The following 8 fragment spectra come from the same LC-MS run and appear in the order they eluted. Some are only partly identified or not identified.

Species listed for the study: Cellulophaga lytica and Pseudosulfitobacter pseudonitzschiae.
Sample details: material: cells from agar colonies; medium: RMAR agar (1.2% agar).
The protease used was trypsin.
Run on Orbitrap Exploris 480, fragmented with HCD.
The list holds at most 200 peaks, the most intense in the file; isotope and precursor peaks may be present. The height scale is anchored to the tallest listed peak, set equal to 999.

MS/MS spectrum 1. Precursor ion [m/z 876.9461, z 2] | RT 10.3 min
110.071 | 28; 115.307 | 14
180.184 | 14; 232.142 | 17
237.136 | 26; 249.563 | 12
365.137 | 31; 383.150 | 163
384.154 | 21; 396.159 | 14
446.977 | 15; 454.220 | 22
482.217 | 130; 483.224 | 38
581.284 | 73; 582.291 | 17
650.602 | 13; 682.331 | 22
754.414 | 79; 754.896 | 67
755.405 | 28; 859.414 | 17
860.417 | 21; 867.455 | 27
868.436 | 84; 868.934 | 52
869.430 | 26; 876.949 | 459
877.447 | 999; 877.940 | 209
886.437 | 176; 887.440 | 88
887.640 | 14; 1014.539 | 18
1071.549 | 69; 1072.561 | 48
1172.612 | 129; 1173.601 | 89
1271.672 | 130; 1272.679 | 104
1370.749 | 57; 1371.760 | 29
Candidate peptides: {"NMHVVTGKPVGAGGSEGR": "90%"}
Precursor error: +2.2 ppm
Matched intensity: 59%
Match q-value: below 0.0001
Residues whose order the peaks leave open: N1-M2, P9-E16, G17-R18
Annotated peaks: 232.142 y2, 886.437 y10, 1014.539 y11, 1071.549 y12, 1172.612 y13, 1271.672 y14, 1370.749 y15, 754.414 y16++, 383.150 b3, 482.217 b4, 581.284 b5, 682.331 b6, 867.455 b8, 365.137 b3-H2O, 454.220 a4, 868.436 p-NH3++, 876.949 p++, 237.136 internal HV, 110.071 Imm-H, 384.154 b3 13C, 483.224 b4 13C, 582.291 b5 13C, 868.934 p-NH3++ 13C, 869.430 p-NH3++ 13C2, 887.440 y10 13C, 1072.561 y12 13C, 1272.679 y14 13C, 1371.760 y15 13C

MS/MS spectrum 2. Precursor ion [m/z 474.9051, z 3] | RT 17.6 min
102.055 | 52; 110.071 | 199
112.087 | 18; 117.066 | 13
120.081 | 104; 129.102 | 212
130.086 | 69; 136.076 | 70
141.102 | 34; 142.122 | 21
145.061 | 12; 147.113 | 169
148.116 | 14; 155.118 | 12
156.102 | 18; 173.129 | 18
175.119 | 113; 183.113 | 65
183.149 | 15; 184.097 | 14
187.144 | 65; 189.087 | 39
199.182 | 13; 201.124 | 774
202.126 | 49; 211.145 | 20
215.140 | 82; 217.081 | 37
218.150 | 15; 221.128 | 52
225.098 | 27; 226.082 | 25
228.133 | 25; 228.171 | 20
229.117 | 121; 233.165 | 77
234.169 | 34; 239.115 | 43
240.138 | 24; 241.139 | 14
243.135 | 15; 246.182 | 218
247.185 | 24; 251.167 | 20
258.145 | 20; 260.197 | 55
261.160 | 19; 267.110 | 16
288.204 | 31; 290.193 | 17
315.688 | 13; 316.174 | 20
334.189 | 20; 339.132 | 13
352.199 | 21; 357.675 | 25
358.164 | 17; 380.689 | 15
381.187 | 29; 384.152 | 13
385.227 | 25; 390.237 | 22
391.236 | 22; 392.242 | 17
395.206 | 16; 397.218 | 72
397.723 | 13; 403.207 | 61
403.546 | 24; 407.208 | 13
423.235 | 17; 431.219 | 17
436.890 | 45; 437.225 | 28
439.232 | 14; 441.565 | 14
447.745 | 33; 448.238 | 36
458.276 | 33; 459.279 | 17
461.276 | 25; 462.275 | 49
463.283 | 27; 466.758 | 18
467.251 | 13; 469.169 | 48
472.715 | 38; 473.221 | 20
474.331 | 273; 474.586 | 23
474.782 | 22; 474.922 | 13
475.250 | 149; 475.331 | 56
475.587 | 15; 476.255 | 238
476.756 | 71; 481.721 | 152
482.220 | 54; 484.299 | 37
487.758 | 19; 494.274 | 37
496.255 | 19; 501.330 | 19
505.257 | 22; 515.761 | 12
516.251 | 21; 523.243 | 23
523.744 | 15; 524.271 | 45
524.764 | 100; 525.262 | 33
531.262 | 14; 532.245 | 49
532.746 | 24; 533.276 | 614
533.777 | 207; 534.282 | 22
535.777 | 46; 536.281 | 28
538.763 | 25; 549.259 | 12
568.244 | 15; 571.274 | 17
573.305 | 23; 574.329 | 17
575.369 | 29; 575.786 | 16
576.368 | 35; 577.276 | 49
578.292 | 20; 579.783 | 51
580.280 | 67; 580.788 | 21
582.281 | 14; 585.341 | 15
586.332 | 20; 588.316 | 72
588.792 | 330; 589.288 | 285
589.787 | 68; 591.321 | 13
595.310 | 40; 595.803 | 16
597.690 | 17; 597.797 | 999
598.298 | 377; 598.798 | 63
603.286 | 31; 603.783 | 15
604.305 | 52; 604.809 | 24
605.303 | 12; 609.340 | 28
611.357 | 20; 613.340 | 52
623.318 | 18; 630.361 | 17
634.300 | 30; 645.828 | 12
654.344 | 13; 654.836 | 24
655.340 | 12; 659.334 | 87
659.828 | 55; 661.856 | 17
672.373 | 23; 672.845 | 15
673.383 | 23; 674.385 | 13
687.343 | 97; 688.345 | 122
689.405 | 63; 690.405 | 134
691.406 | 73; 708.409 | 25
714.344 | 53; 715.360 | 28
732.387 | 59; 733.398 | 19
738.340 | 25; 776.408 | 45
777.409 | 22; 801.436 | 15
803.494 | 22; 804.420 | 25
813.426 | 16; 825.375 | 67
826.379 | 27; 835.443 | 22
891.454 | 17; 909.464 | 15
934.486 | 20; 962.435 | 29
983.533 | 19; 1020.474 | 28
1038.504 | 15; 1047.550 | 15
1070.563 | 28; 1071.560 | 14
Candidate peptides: {"DLENGTYEVARR": "90%"}
Precursor error: +2.5 ppm
Matched intensity: 40%
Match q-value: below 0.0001
Residues whose order the peaks leave open: N4-G5, V9-R11
Annotated peaks: 175.119 y1, 501.330 y4, 251.167 y4++, 315.688 y5++, 397.218 y6++, 447.745 y7++, 533.276 y9++, 597.797 y10++, 654.344 y11++, 229.117 b2, 358.164 b3, 385.227 y3-NH3, 484.299 y4-NH3, 613.340 y5-NH3, 776.408 y6-NH3, 439.232 y7-NH3++, 467.251 y8-H2O++, 524.271 y9-H2O++, 524.764 y9-NH3++, 588.792 y10-H2O++, 645.828 y11-NH3++, 201.124 a2, 215.140 internal LE-CO, 243.135 internal LE, 102.055 Imm-E, 112.087 Imm-R-NH3, 136.076 Imm-Y, 202.126 a2 13C, 397.723 y6++ 13C, 525.262 y9-NH3++ 13C, 533.777 y9++ 13C, 534.282 y9++ 13C2, 598.298 y10++ 13C, 598.798 y10++ 13C2, 777.409 y6-NH3 13C

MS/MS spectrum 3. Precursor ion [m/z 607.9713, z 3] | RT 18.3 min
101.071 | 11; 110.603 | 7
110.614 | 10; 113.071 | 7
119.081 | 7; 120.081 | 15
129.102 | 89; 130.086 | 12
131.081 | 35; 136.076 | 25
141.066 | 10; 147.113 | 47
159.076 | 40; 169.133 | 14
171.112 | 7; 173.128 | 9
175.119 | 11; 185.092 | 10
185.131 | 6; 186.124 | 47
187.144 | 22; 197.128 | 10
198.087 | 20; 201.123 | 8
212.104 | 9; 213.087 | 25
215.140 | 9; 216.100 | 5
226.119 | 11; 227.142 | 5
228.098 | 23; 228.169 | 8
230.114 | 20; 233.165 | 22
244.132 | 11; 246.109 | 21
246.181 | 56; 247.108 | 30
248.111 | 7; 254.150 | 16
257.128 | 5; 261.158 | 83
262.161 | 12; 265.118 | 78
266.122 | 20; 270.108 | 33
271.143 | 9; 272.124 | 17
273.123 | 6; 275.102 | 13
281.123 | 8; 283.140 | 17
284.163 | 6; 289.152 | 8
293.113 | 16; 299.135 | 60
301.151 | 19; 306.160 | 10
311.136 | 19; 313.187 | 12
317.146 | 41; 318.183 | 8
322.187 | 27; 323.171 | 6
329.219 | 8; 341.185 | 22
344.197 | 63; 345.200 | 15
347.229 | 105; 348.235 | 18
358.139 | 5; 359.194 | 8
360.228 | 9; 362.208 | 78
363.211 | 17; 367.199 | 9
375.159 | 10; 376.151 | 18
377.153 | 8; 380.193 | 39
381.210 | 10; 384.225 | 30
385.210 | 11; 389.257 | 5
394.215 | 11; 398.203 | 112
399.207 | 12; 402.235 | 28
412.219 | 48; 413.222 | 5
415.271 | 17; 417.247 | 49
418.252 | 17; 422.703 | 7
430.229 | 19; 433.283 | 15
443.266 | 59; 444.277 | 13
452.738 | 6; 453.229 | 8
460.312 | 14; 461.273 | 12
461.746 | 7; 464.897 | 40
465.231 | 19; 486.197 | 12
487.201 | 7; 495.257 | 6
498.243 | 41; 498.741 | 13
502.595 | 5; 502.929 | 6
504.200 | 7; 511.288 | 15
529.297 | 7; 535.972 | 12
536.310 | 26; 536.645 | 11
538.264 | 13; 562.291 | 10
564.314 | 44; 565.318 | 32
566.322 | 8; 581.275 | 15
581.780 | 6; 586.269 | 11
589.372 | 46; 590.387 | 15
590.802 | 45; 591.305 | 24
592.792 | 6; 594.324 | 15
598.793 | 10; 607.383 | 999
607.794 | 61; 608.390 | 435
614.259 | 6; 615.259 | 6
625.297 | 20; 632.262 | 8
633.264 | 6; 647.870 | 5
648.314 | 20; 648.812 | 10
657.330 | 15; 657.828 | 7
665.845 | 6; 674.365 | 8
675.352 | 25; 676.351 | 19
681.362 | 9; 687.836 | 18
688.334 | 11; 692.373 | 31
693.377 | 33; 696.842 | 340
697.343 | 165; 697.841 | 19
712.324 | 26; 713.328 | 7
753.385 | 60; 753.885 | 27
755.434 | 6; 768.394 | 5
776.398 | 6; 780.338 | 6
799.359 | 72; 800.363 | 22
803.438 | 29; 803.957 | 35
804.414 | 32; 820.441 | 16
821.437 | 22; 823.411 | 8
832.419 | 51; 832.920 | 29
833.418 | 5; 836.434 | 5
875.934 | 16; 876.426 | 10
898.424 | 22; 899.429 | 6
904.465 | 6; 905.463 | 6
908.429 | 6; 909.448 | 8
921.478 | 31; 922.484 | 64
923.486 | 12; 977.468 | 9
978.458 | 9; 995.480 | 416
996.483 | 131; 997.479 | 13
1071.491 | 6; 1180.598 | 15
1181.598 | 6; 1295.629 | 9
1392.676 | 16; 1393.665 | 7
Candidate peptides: {"ASGTLPDGKPVSSSSEFR": "99%"}
Precursor error: +0.9 ppm
Matched intensity: 39%
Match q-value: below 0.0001
Residues whose order the peaks leave open: none
Annotated peaks: 175.119 y1, 322.187 y2, 226.119 y3++, 538.264 y4, 625.297 y5, 712.324 y6, 799.359 y7, 898.424 y8, 995.480 y9, 498.243 y9++, 562.291 y10++, 1180.598 y11, 590.802 y11++, 1295.629 y12, 648.314 y12++, 1392.676 y13, 696.842 y13++, 753.385 y14++, 832.419 y16++, 875.934 y17++, 159.076 b2, 216.100 b3, 317.146 b4, 430.229 b5, 977.468 y9-H2O, 978.458 y9-NH3, 687.836 y13-H2O++, 823.411 y16-H2O++, 141.066 b2-H2O, 198.087 b3-H2O, 299.135 b4-H2O, 412.219 b5-H2O, 131.081 a2, 289.152 a4, 402.235 a5, 169.133 internal PV-CO, 185.092 internal PD-CO, 186.124 internal GK, 187.144 internal TL-CO, 197.128 internal PV, 213.087 internal PD, 215.140 internal TL, 228.098 internal SGT-H2O, 246.109 internal SGT, 270.108 internal PDG, 284.163 internal PVS, 301.151 internal DGK, 359.194 internal SGTL, 398.203 internal PDGK, 495.257 internal PDGKP, 594.324 internal PDGKPV, 120.081 Imm-F, 399.207 internal PDGK 13C, 413.222 b5-H2O 13C, 498.741 y9++ 13C, 591.305 y11++ 13C, 648.812 y12++ 13C, 688.334 y13-H2O++ 13C, 697.343 y13++ 13C, 697.841 y13++ 13C2, 713.328 y6 13C, 753.885 y14++ 13C, 800.363 y7 13C, 832.920 y16++ 13C, 833.418 y16++ 13C2, 899.429 y8 13C, 996.483 y9 13C, 997.479 y9 13C2, 1181.598 y11 13C
Probably mixed in: EYTQQFGVNK/2 at m/z 607.30, with 147.113 y1, 261.158 y2, 293.113 b2, 417.247 y4, 564.314 y5, 692.373 y6, 921.478 y8

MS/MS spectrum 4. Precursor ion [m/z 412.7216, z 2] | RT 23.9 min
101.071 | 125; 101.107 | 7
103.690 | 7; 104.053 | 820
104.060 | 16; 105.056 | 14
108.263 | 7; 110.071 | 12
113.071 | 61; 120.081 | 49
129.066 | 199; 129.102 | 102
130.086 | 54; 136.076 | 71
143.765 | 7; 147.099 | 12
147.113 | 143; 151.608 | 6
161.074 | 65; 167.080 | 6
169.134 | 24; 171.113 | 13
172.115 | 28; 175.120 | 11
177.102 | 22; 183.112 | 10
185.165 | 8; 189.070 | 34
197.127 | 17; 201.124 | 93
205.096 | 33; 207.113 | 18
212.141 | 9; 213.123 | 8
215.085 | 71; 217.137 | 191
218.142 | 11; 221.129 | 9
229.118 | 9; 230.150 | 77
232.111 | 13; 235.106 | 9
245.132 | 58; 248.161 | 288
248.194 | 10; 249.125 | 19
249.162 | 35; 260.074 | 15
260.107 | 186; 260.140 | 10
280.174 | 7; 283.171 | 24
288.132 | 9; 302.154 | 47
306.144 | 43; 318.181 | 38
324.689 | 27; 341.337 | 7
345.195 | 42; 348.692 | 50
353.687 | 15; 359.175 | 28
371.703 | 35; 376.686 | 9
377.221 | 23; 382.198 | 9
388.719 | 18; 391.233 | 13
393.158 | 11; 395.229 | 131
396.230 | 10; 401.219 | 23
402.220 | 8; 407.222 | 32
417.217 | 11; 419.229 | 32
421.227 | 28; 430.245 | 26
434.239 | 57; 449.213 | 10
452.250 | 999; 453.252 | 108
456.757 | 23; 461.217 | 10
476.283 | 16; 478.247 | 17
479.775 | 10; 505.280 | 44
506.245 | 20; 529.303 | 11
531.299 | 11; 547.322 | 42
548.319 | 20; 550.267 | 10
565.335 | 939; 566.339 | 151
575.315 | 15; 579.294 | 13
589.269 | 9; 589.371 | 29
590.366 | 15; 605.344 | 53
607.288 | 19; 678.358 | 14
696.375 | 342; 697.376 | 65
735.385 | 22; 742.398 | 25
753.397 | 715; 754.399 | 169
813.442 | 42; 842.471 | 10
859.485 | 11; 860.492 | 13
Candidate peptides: {"AGMIGFTK": "99%"}
Precursor error: +3.0 ppm
Matched intensity: 83%
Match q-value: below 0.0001
Residues whose order the peaks leave open: none
Annotated peaks: 147.113 y1, 248.161 y2, 395.229 y3, 452.250 y4, 565.335 y5, 283.171 y5++, 696.375 y6, 348.692 y6++, 753.397 y7, 129.066 b2, 260.107 b3, 129.102 y1-H2O, 130.086 y1-NH3, 230.150 y2-H2O, 377.221 y3-H2O, 434.239 y4-H2O, 547.322 y5-H2O, 735.385 y7-H2O, 101.071 a2, 232.111 a3, 161.074 internal GM-CO, 171.113 internal IG, 177.102 internal GF-CO, 189.070 internal GM, 205.096 internal GF, 217.137 internal MI-CO, 221.129 internal FT-CO, 245.132 internal MI, 249.125 internal FT, 302.154 internal GMI, 306.144 internal GFT, 318.181 internal IGF, 359.175 internal GMIG, 419.229 internal IGFT, 101.107 Imm-K, 104.053 Imm-M, 120.081 Imm-F, 105.056 Imm-M 13C, 218.142 internal MI-CO 13C, 249.162 y2 13C, 396.230 y3 13C, 453.252 y4 13C, 566.339 y5 13C, 697.376 y6 13C, 754.399 y7 13C

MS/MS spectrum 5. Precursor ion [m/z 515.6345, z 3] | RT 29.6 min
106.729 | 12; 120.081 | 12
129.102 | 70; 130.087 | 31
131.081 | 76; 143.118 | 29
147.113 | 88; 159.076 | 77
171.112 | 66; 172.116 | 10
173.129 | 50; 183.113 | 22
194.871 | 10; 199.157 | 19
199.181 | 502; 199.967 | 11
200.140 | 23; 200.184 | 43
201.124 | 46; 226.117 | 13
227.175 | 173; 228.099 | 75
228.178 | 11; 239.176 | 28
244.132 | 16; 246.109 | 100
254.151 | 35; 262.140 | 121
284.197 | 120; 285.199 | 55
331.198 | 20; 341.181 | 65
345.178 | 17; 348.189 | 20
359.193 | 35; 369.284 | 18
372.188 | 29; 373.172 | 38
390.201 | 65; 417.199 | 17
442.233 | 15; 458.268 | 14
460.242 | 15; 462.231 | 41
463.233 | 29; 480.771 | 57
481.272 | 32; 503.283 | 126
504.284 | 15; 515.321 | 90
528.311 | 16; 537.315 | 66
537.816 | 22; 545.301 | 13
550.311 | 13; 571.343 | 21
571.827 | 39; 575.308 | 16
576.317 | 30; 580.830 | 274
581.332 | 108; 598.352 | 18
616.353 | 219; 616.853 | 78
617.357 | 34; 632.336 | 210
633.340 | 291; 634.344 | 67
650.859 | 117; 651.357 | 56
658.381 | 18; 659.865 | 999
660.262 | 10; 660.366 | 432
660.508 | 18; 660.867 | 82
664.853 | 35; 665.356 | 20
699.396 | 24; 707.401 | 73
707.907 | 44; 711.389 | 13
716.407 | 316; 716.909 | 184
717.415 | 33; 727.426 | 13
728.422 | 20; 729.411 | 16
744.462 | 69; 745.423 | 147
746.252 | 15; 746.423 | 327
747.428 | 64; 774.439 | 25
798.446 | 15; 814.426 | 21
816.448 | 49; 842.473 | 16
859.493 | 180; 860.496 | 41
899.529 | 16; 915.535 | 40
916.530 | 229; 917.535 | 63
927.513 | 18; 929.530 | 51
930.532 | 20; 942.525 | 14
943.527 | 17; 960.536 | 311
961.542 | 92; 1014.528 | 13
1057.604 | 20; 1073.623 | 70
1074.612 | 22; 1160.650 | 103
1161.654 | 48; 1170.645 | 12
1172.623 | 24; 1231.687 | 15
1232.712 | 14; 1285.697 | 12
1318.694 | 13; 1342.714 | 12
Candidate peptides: {"ILSASLTDKILQDK": "99%"}
Precursor error: -0.3 ppm
Matched intensity: 69%
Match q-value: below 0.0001
Residues whose order the peaks leave open: none
Annotated peaks: 147.113 y1, 262.140 y2, 390.201 y3, 503.283 y4, 744.462 y6, 859.493 y7, 960.536 y8, 480.771 y8++, 1073.623 y9, 537.315 y9++, 1160.650 y10, 580.830 y10++, 1231.687 y11, 616.353 y11++, 659.865 y12++, 716.407 y13++, 227.175 b2, 929.530 b9, 129.102 y1-H2O, 130.087 y1-NH3, 244.132 y2-H2O, 372.188 y3-H2O, 373.172 y3-NH3, 598.352 y5-H2O, 942.525 y8-H2O, 528.311 y9-H2O++, 571.827 y10-H2O++, 650.859 y12-H2O++, 707.401 y13-H2O++, 199.181 a2, 131.081 internal SA-CO, 159.076 internal SA, 173.129 internal LS-CO, 183.113 internal LS-H2O, 201.124 internal LS, 228.099 internal SAS-H2O, 246.109 internal SAS, 345.178 internal TDK, 359.193 internal LSAS, 417.199 internal SLTD, 200.184 a2 13C, 228.178 b2 13C, 481.272 y8++ 13C, 504.284 y4 13C, 537.816 y9++ 13C, 581.332 y10++ 13C, 616.853 y11++ 13C, 617.357 y11++ 13C2, 651.357 y12-H2O++ 13C, 660.366 y12++ 13C, 660.867 y12++ 13C2, 707.907 y13-H2O++ 13C, 716.909 y13++ 13C, 717.415 y13++ 13C2, 860.496 y7 13C, 930.532 b9 13C, 961.542 y8 13C, 1161.654 y10 13C
Probably mixed in: IGILGLNGSGK/2 at m/z 514.81, with 171.112 b2, 284.197 b3, 348.189 y4, 462.231 y5, 632.336 y7, 745.423 y8

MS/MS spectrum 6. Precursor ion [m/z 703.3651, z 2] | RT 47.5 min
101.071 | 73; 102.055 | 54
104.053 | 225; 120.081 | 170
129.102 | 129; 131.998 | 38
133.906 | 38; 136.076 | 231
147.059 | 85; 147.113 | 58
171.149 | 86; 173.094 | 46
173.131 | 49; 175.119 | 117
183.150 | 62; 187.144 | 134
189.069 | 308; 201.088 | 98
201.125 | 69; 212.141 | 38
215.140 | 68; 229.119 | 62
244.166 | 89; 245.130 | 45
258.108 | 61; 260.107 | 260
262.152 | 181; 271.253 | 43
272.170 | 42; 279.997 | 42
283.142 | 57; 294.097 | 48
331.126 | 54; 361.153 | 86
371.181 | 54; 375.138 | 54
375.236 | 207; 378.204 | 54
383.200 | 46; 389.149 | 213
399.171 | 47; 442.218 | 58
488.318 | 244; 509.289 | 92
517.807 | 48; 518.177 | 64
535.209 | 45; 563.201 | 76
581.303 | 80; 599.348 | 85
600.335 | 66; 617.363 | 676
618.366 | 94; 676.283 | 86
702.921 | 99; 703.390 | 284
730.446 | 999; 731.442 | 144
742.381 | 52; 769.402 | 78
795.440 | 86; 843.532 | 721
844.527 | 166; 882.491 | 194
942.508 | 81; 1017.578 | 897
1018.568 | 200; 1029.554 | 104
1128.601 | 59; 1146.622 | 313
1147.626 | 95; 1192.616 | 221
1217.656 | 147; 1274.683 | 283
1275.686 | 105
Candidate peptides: {"MGAEC[+71.0371]LIELLSR": "90%"}
Annotated peaks: 175.119 y1, 262.152 y2, 375.236 y3, 488.318 y4, 617.363 y5, 730.446 y6, 843.532 y7, 1017.578 y8, 509.289 y8++, 1146.622 y9, 1217.656 y10, 1274.683 y11, 189.069 b2, 260.107 b3, 389.149 b4, 563.201 b5, 676.283 b6, 599.348 y5-H2O, 600.335 y5-NH3, 1128.601 y9-H2O, 361.153 a4, 173.094 internal AE-CO, 201.088 internal AE, 201.125 internal LS, 258.108 internal GAE, 102.055 Imm-E, 104.053 Imm-M, 618.366 y5 13C, 1147.626 y9 13C, 1275.686 y11 13C

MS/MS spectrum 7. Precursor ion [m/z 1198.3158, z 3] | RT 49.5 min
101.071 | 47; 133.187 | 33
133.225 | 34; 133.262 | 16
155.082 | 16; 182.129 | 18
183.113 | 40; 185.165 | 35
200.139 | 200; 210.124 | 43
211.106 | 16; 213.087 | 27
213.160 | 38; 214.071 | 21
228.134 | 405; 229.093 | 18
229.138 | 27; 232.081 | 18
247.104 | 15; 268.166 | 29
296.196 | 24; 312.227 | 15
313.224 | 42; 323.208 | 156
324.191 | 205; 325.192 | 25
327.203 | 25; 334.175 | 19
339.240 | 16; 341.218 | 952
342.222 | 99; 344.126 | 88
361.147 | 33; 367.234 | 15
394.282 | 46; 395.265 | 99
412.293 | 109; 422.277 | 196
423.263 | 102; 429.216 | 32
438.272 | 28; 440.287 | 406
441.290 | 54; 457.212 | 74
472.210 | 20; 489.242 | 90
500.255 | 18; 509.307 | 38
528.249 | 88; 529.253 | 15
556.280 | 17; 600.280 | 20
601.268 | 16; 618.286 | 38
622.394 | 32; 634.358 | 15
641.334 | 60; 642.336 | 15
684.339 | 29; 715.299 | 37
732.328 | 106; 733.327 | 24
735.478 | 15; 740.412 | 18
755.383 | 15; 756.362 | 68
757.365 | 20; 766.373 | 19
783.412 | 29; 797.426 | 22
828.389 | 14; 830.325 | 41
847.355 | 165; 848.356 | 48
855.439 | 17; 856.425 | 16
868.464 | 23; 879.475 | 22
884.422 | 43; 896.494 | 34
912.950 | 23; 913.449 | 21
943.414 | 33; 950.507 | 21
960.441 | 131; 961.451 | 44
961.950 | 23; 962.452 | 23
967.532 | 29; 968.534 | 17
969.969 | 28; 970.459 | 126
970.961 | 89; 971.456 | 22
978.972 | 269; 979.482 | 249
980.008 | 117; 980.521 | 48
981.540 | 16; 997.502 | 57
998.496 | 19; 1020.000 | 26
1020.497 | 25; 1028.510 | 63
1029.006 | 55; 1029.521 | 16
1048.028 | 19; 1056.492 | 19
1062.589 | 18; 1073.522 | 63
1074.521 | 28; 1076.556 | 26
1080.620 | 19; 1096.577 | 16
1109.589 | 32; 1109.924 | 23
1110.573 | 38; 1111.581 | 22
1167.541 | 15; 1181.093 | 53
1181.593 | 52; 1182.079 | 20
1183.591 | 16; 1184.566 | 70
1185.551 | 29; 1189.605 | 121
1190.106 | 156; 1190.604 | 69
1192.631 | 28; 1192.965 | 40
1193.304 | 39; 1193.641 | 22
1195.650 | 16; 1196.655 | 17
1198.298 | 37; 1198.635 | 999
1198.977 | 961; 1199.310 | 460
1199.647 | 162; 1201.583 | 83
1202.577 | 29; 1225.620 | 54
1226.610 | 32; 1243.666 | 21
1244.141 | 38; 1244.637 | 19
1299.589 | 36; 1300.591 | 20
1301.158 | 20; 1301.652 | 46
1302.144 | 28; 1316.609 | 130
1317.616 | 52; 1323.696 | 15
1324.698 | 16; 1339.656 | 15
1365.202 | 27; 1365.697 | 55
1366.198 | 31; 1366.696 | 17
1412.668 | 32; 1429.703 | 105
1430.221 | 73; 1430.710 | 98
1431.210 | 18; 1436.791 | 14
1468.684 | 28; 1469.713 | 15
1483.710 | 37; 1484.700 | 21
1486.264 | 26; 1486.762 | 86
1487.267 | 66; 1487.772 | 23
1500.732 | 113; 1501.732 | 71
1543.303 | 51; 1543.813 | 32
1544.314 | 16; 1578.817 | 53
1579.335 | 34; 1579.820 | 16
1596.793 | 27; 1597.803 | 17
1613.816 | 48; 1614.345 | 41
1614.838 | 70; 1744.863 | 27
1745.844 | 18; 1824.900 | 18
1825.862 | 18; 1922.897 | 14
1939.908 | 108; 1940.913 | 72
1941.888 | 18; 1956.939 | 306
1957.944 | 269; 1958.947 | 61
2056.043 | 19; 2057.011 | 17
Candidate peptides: {"GPIVAAILEKDNAVEDFRALIGATNPAEAAEGTIR": "60%"}
Annotated peaks: 1301.158 y25++, 1365.202 y26++, 1429.703 y27++, 1486.264 y28++, 1613.816 y31++, 155.082 b2, 268.166 b3, 367.234 b4, 438.272 b5, 509.307 b6, 622.394 b7, 735.478 b8, 997.502 y10-NH3, 1110.573 y11-H2O, 556.280 y11-NH3++, 1339.656 y14-H2O, 783.412 y16-H2O++, 2056.043 y20-NH3, 339.240 a4, 1192.631 p-NH3+++, 1198.298 p+++, 1111.581 y11-H2O 13C, 1192.965 p-NH3+++ 13C, 1193.304 p-NH3+++ 13C2, 1193.641 p-NH3+++ 13C3, 1301.652 y25++ 13C, 1302.144 y25++ 13C2, 1365.697 y26++ 13C, 1366.198 y26++ 13C2, 1366.696 y26++ 13C3, 1486.762 y28++ 13C, 1487.267 y28++ 13C2, 1487.772 y28++ 13C3

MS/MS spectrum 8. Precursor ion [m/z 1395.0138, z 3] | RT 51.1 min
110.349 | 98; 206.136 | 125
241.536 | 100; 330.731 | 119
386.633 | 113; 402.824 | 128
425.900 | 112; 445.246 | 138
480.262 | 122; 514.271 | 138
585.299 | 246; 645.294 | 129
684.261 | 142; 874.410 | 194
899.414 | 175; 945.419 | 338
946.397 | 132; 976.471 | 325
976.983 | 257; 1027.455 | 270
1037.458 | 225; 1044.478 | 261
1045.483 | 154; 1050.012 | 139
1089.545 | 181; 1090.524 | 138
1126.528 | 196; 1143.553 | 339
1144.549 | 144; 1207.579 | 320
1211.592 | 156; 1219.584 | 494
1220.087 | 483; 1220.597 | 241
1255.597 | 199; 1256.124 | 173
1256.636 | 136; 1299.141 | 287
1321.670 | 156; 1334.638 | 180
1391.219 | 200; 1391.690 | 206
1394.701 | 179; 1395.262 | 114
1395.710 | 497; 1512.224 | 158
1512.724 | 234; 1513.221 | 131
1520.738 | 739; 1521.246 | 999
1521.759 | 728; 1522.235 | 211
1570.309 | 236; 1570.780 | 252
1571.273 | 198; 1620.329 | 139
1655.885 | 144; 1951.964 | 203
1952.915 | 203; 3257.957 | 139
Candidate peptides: {"LMQSNADNAVVPYLASAPNQFPMFNAALGLYQEHTMTK": "90%"}
Precursor error: +4.4 ppm
Matched intensity: 58%
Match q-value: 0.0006
Residues whose order the peaks leave open: L1-A6, D7-A9, P12-A17, P18-Q20, P22-A26, A27-L28, G29-L30, Q32-K38
Annotated peaks: 874.410 y7, 1037.458 y8, 1207.579 y10, 1391.690 y12, 1951.964 y17, 976.471 y17++, 1050.012 y18++, 1219.584 y21++, 1520.738 y27++, 645.294 b6, 945.419 b9, 1044.478 b10, 1143.553 b11, 1512.224 y27-NH3++, 1027.455 b10-NH3, 1126.528 b11-NH3, 1570.780 b15-NH3, 445.246 internal PYLA, 1045.483 b10 13C, 1144.549 b11 13C, 1220.087 y21++ 13C, 1220.597 y21++ 13C2, 1512.724 y27-NH3++ 13C, 1513.221 y27-NH3++ 13C2, 1521.246 y27++ 13C, 1521.759 y27++ 13C2